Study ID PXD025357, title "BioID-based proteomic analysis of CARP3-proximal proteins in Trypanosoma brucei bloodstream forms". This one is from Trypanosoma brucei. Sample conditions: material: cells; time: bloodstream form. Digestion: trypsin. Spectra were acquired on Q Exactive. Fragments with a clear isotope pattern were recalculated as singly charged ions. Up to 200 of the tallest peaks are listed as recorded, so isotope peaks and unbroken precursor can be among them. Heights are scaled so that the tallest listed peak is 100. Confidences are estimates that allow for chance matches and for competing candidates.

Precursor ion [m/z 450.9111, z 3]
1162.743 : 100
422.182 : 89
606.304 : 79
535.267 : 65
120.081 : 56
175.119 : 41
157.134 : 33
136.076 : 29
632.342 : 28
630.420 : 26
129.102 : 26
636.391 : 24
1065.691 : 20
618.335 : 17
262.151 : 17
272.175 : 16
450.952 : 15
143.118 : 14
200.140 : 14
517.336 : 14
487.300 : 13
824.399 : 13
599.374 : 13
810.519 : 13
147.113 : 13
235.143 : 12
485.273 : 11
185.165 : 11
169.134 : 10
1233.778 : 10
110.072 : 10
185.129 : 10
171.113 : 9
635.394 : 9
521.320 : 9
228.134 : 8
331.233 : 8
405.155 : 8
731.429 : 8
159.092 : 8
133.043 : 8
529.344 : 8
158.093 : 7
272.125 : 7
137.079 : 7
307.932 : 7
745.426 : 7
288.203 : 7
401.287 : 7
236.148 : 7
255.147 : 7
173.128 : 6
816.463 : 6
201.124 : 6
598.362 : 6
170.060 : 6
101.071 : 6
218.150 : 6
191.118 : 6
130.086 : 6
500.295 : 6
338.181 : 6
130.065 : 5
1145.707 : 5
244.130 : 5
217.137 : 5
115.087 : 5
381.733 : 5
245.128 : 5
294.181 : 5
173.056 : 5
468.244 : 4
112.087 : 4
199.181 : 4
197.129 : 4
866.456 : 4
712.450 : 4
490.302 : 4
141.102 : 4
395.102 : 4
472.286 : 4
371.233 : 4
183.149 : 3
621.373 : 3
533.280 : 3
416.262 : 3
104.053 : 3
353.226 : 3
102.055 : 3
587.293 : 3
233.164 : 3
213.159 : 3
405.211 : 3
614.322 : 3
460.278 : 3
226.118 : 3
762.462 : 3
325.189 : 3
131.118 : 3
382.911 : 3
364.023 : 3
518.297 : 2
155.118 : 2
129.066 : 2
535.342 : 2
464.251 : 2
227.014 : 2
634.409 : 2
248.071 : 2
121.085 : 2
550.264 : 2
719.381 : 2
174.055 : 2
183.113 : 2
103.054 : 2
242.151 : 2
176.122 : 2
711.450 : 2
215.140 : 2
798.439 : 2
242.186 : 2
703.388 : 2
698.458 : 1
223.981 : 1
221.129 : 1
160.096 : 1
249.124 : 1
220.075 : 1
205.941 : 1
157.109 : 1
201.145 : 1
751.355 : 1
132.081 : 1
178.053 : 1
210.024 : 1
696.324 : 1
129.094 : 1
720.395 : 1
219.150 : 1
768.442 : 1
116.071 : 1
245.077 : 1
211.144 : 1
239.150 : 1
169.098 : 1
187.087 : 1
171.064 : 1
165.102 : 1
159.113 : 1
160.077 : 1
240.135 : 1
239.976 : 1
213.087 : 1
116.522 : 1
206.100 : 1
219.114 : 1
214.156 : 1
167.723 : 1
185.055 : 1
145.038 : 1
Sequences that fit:
1. NLKEFLAIC(cam)SR, probability 0.99
Mods: carbamidomethylation on C9
Chemical formula: C59H99N17O17S
Bond coverage: 8 of 10
Measured neutral mass: 1349.711 Da
Order not shown by the fragments: N1-L2, K3-E4
Peak identities:
mz,ion
422.182,y3
606.304,y5
535.267,y4
120.081,imm F
175.119,y1
632.342,b5
262.151,y2
200.140,a2
485.273,b4
228.134,b2
405.155,y3-NH3
133.043,imm C(cam)
158.093,y1-NH3
745.426,b6
816.463,b7
245.128,y2-NH3
468.244,b4-NH3
112.087,imm R-NH3
866.456,y7
102.055,imm E
405.211,KEF internal
518.297,LKEF internal
121.085,imm F+i
719.381,y6
176.122,y1+i
157.109,y1-H2O
201.145,a2+i